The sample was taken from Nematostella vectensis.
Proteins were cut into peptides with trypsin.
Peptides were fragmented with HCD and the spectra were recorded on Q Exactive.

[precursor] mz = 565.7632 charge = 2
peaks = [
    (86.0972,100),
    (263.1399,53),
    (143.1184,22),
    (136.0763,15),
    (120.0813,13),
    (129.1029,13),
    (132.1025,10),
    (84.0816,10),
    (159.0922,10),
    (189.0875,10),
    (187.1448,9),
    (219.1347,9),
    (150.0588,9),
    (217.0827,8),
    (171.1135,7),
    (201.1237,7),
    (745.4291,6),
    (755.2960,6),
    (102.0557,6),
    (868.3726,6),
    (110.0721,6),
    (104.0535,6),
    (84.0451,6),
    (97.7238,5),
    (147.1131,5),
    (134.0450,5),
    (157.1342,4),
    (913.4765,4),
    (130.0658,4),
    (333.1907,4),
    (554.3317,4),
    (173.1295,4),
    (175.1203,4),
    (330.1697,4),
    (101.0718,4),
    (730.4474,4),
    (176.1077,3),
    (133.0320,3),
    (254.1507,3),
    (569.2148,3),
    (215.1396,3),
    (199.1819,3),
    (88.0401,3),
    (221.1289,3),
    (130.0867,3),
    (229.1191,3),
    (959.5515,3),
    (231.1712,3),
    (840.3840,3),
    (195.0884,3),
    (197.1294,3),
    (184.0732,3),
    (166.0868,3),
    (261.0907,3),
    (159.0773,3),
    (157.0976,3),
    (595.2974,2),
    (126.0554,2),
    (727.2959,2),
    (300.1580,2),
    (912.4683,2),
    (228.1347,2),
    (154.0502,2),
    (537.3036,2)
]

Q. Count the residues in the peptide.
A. It has 9 residues.

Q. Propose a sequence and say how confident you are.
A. GHMDQWLPF (95%)

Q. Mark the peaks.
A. immonium Q-NH3 84.0451, immonium L/I 86.0972, immonium D 88.0401, immonium Q 101.0718, immonium M 104.0535, immonium H 110.0721, immonium F 120.0813, immonium W 159.0922, y1 166.0868, b2 195.0884, y2 263.1399, b5 569.2148, a6 727.2959, b6 755.2960, a7 840.3840, b7 868.3726

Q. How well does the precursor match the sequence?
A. With a calculated m/z of 565.7580, the error comes to +9.1 ppm.

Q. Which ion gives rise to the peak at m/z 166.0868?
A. The peak at m/z 166.0868 belongs to y1, i.e. the last residue (F), charge 1+.

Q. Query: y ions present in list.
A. y1 and y2.